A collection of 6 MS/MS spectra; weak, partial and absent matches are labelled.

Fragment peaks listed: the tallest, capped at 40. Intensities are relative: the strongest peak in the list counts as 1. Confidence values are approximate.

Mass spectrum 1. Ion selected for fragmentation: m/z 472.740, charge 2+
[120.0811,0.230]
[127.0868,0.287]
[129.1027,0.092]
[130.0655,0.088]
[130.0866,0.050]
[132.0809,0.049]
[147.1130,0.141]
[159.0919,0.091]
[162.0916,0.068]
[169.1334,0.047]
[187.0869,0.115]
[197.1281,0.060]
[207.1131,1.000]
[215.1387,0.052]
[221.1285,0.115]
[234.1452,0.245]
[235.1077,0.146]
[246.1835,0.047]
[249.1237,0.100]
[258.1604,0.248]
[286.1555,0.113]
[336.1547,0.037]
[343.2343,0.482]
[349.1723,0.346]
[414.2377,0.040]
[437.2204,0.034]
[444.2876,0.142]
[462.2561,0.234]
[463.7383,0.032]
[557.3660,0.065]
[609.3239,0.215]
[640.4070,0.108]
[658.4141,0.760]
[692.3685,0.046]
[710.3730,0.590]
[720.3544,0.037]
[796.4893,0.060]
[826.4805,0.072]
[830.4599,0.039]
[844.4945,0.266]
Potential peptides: no confident match

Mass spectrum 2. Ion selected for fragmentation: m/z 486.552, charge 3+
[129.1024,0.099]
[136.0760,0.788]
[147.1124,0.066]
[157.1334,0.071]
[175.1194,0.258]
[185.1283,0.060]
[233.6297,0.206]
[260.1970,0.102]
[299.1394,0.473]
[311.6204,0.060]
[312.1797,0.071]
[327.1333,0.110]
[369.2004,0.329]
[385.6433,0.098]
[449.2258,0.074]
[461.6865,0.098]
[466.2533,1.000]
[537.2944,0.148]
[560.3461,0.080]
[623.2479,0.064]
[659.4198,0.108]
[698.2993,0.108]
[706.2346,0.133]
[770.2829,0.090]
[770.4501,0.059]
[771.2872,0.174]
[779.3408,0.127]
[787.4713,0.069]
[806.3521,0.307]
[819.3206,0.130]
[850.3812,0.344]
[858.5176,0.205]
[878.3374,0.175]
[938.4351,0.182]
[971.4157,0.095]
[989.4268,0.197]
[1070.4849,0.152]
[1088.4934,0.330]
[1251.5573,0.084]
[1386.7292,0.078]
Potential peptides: no reliable match

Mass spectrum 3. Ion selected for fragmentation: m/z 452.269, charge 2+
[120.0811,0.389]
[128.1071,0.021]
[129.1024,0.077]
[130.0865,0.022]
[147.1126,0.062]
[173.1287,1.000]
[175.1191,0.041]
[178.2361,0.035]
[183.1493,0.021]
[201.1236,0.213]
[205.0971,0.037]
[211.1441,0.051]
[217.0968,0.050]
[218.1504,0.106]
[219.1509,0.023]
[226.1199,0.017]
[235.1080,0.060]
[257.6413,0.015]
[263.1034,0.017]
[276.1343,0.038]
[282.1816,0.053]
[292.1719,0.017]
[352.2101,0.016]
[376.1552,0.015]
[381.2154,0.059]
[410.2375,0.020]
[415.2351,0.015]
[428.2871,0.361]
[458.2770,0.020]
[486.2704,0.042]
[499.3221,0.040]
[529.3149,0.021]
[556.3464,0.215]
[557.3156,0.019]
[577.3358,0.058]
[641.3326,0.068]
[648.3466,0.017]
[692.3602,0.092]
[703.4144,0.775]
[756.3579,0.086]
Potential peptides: {"TVFGAPLAK": "95%"}
Formula: C43H70N10O11; Theoretical neutral mass: 902.5226 Da; Bond coverage: 6 of 8; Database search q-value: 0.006
Annotated peaks: imm. F (120.0811); y1-H2O (129.1024); y1-NH3 (130.0865); y1 (147.1126); a2 (173.1287); int(PL-CO) (183.1493); b2 (201.1236); int(FG) (205.0971); int(PL) (211.1441); y2 (218.1504); int(GAP) (226.1199); int(FGA) (276.1343); int(APL) (282.1816); y7^2+ (352.2101); y4 (428.2871); y5 (499.3221); y6 (556.3464); y7 (703.4144)

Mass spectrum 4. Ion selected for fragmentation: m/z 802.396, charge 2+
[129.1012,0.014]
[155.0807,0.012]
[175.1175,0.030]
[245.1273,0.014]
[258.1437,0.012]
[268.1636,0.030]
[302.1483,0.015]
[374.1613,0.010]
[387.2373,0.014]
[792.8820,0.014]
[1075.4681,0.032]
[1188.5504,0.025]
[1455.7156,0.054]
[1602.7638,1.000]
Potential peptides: no confident match

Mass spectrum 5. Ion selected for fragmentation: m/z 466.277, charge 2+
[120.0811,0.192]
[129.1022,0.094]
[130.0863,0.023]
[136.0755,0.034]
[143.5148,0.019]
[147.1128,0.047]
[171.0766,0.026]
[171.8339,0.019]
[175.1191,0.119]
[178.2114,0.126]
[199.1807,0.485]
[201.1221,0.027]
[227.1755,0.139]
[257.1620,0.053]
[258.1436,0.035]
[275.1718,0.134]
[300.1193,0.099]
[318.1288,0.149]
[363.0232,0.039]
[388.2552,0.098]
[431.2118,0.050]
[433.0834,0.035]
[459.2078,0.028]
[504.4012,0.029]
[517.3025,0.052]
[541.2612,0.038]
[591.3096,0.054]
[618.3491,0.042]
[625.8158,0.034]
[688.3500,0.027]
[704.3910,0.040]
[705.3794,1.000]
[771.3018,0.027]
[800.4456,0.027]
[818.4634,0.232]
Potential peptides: {"LLSTEIQK": "99%"}
Formula: C41H74N10O14; Theoretical neutral mass: 930.5386 Da; Bond coverage: 7 of 7; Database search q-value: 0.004
Annotated peaks: y1-H2O (129.1022); y1-NH3 (130.0863); y1 (147.1128); a2 (199.1807); int(LS) (201.1221); b2 (227.1755); y2-H2O (257.1620); y2-NH3 (258.1436); y2 (275.1718); int(STE-H2O) (300.1193); int(STE) (318.1288); y3 (388.2552); int(LSTE) (431.2118); y4 (517.3025); y5 (618.3491); y6-NH3 (688.3500); y6 (705.3794); y7-H2O (800.4456); y7 (818.4634)

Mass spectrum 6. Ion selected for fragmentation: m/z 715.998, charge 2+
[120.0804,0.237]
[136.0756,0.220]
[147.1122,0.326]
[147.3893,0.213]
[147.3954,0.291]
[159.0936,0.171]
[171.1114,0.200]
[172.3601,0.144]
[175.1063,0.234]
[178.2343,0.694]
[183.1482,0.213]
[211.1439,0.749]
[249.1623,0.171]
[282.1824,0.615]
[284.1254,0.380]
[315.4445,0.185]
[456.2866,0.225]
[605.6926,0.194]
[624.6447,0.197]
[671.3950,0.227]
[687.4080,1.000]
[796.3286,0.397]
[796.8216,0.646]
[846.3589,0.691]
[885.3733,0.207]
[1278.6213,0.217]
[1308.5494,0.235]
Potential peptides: unknown

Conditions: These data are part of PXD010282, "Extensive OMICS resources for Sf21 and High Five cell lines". Species in the dataset: Spodoptera frugiperda and Trichoplusia ni. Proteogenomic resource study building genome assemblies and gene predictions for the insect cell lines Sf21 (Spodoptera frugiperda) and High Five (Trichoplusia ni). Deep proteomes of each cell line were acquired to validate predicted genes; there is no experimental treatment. Proteins were proteolysed with trypsin. Peaks come from MaxQuant's processed lists, in which most multiply charged fragments are given as 1+.